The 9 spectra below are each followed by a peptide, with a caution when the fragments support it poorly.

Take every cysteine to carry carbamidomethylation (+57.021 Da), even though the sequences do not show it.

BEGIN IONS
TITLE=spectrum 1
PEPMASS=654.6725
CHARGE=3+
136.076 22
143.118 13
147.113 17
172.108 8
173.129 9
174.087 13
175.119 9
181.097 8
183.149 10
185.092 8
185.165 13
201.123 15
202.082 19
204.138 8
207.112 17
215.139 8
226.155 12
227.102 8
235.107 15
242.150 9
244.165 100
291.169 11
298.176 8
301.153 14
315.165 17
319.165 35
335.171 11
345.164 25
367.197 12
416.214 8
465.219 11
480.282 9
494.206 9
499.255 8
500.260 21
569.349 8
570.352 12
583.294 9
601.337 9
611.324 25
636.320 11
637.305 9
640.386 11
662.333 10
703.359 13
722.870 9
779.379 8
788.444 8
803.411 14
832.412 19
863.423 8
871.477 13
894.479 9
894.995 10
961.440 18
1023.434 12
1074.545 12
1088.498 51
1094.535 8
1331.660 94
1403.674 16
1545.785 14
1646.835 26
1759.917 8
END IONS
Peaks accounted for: 147.113 y1, 244.165 y2, 1331.660 y14, 722.870 y15^2, 1545.785 y16, 1646.835 y17, 1759.917 y18, 202.082 b2, 315.165 b3, 416.214 b4, 226.155 y2-18, 499.255 b5-18, 174.087 a2, 500.260 b5-18 M+1
Best match: NSLTTLPLGGGKGGSDFDPK as its M+1 isotope
Est. probability: 90%
Close rivals: -
Bond coverage: 7 of 19 | Residues the ladder does not order: N1-S2, P7-D18

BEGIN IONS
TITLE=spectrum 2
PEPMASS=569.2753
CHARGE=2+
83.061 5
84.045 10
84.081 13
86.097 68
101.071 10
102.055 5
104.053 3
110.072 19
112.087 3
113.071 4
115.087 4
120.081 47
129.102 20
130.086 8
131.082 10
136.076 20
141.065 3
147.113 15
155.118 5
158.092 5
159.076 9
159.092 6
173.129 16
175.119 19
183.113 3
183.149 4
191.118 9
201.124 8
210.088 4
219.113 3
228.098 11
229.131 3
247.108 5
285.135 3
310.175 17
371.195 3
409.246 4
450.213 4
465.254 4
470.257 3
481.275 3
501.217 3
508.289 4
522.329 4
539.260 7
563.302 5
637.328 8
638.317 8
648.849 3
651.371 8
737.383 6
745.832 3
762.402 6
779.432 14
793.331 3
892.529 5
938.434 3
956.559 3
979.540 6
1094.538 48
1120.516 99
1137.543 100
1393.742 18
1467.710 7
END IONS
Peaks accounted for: 175.119 y1, 508.289 y4, 637.328 y5, 938.434 y7, 501.217 b3, 793.331 b5, 158.092 y1-17, 229.131 y2-17, 1137.543 precursor, 84.045 E-18 immonium, 102.055 E immonium, 112.087 R-17 immonium, 136.076 Y immonium, 159.092 W immonium
Best match: [Carbamyl]-RWDEYVAR
Est. probability: 30%
Close rivals: -

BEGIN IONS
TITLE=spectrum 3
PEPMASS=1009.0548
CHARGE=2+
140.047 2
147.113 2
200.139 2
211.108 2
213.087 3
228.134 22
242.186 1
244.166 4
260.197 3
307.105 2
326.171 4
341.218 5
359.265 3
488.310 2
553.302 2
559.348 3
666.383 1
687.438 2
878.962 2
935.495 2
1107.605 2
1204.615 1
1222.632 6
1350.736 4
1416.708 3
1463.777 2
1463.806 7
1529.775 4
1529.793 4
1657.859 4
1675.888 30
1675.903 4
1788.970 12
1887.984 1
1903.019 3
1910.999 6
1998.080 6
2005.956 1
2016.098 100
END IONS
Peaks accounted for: 147.113 y1, 260.197 y2, 359.265 y3, 488.310 y4, 559.348 y5, 687.438 y6, 1107.605 y9, 1222.632 y10, 1350.736 y11, 1463.806 y12, 1675.888 y14, 1788.970 y15, 1903.019 y16, 228.134 b2, 341.218 b3, 553.302 b5, 666.383 b6, 1657.859 b14, 878.962 b15^2, 935.495 b16^2, 242.186 y2-18, 1204.615 y10-18, 211.108 b2-17, 200.139 a2, 2016.098 precursor, 213.087 PD internal, 326.171 LPD internal
Best match: INLPDIKDEQYKAEVLK as its M+1 isotope
Est. probability: 99%
Close rivals: -
Bond coverage: 13 of 16 | Residues the ladder does not order: P4-D5, E9-Y11

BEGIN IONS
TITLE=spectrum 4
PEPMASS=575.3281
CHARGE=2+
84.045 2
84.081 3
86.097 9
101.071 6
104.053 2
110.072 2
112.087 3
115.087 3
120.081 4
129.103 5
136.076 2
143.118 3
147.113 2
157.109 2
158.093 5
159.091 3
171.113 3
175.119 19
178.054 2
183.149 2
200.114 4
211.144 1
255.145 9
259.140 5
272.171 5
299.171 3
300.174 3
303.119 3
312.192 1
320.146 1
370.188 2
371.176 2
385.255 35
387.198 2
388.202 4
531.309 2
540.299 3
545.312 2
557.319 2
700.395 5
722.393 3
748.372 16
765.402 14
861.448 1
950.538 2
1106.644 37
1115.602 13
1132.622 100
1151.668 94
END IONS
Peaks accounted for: 175.119 y1, 272.171 y2, 385.255 y3, 700.395 y6, 950.538 y8, 200.114 b1, 765.402 b6, 157.109 y1-18, 158.093 y1-17, 255.145 y2-17, 320.146 b2-17, 748.372 b6-17, 861.448 b7-17, 86.097 L/I immonium, 110.072 H immonium, 112.087 R-17 immonium
Best match: [Carbamyl]-RHISLDIPR
Est. probability: 85%
Close rivals: -
Bond coverage: 5 of 8 | Residues the ladder does not order: H2-I3, S4-D6

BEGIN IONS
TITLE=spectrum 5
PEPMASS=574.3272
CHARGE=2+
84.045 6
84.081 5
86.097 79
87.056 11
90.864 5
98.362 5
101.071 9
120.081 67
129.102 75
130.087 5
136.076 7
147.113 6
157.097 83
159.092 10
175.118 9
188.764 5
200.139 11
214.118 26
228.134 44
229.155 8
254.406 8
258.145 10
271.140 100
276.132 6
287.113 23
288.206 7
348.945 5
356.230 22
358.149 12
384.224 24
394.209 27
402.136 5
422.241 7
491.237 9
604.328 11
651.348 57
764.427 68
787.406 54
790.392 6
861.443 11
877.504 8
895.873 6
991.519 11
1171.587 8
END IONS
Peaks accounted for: 147.113 y1, 422.241 y3, 651.348 y6, 764.427 y7, 877.504 y8, 157.097 b1, 271.140 b2, 384.224 b3, 130.087 y1-17, 258.145 y2-17, 129.102 a1, 356.230 a3, 200.139 NI-28 internal, 228.134 NI internal, 276.132 FQ internal, 84.045 Q-17 immonium, 84.081 K-17 immonium, 86.097 L/I immonium, 87.056 N immonium, 101.071 Q immonium, 120.081 F immonium
Best match: [Carbamyl]-LNILSAAFQK
Est. probability: 90%
Close rivals: -
Bond coverage: 6 of 9 | Residues the ladder does not order: S5-A7, F8-Q9

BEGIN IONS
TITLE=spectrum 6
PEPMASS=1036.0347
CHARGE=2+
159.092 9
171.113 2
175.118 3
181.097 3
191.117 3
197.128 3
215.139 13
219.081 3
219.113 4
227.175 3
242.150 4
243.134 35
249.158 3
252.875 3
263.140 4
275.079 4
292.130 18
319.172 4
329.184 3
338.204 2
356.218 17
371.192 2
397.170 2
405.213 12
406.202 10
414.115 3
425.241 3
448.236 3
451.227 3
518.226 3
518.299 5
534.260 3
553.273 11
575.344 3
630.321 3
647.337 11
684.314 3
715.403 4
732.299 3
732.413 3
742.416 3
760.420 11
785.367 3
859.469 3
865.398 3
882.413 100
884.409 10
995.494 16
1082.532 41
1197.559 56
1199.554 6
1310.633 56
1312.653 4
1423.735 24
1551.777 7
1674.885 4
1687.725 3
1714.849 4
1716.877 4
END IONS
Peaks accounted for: 175.118 y1, 319.172 y3, 406.202 y4, 553.273 y5, 684.314 y6, 785.367 y7, 1082.532 y10, 1197.559 y11, 1310.633 y12, 1423.735 y13, 1551.777 y14, 1714.849 y15, 243.134 b2, 356.218 b3, 647.337 b5, 760.420 b6, 338.204 b3-18, 630.321 b5-17, 742.416 b6-18, 215.139 a2, 227.175 LI internal, 242.150 QL internal, 292.130 YQ internal, 405.213 IYQ internal, 518.299 LIYQ internal
Best match: ELIYQLLDALP[Oxidation]TMFSGSR as its M+1 isotope
Est. probability: 90%
Close rivals: ELIYQLLDALPTM[Oxidation]FSGSR as its M+1 isotope - 5%
Positional isomers that this scan does not fully resolve.
Bond coverage: 13 of 17 | Residues the ladder does not order: E1-L2, A9-P11, G16-S17

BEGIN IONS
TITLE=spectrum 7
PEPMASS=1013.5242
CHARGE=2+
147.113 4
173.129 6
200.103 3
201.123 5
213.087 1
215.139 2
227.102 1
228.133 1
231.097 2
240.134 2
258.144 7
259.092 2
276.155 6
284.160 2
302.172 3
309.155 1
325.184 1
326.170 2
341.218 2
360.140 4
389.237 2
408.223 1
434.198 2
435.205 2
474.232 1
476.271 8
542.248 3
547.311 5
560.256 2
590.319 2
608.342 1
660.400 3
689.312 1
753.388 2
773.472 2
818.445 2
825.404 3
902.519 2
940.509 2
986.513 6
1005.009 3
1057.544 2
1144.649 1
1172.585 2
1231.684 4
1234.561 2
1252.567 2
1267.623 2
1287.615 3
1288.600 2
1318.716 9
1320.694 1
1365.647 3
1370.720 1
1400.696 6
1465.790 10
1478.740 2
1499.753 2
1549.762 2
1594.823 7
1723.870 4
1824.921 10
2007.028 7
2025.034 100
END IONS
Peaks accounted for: 147.113 y1, 476.271 y4, 590.319 y5, 986.513 y9, 1057.544 y10, 1172.585 y11, 1287.615 y12, 1400.696 y13, 1499.753 y14, 201.123 b2, 258.144 b3, 240.134 b3-18, 408.223 b5-18, 608.342 b7-18, 173.129 a2, 1005.009 precursor-17^2
Best match: SLGPATVIDDAPAIDNTEVK
Est. probability: 98%
Close rivals: -
Bond coverage: 11 of 19 | Residues the ladder does not order: S1-L2, P4-T6, P12-D15, T17-V19

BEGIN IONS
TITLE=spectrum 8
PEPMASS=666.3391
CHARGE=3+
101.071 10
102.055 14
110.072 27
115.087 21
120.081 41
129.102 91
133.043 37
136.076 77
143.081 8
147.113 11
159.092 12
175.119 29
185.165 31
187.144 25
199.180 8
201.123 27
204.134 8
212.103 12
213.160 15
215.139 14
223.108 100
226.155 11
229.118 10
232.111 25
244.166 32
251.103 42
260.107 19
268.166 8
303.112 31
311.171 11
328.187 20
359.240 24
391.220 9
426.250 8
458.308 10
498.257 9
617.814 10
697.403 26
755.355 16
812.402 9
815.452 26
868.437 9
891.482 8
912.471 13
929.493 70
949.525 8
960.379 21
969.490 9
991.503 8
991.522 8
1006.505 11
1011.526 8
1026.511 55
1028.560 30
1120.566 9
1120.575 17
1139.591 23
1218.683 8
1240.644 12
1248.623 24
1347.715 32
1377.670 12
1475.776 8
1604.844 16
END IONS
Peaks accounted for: 175.119 y1, 498.257 y3, 755.355 y5, 868.437 y6, 969.490 y7, 1026.511 y8, 1139.591 y9, 1240.644 y10, 251.103 b2, 223.108 a2, 101.071 Q immonium, 102.055 E immonium, 110.072 H immonium, 120.081 F immonium, 136.076 Y immonium, 159.092 W immonium
Best match: SYLSSAFTIGTIQEHWR as its M+1 isotope
Est. probability: 99%
Close rivals: -
Bond coverage: 9 of 16 | Residues the ladder does not order: S1-Y2, L3-F7, Q13-E14, H15-W16

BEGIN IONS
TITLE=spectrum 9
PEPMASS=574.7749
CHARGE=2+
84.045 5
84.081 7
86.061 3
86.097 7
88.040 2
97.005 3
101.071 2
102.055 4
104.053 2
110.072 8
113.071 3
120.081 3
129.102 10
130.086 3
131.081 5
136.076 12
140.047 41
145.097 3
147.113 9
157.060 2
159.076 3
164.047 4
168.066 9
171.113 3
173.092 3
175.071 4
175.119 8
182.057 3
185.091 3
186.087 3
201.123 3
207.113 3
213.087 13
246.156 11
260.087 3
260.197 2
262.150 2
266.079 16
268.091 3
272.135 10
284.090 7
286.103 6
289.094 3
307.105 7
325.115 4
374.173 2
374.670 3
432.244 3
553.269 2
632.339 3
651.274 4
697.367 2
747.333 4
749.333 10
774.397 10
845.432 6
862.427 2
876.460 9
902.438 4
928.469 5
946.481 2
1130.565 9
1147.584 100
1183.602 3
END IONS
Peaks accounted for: 147.113 y1, 432.244 y4, 774.397 y7, 845.432 y8, 946.481 y9, 129.102 y1-18, 130.086 y1-17, 928.469 y9-18, 286.103 b3-18, 88.040 a1, 175.071 a2, 84.045 E-18 immonium, 84.081 K-17 immonium, 102.055 E immonium
Best match: DSTANEVEGVK
Est. probability: 90%
Close rivals: -
Bond coverage: 5 of 10 | Residues the ladder does not order: D1-S2, N5-V7, E8-V10

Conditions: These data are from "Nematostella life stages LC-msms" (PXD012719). The material is from Nematostella vectensis. The sample was digested using trypsin. MS instrument: Q Exactive. Fragment peaks have been charge-reduced to 1+ wherever their charge could be determined.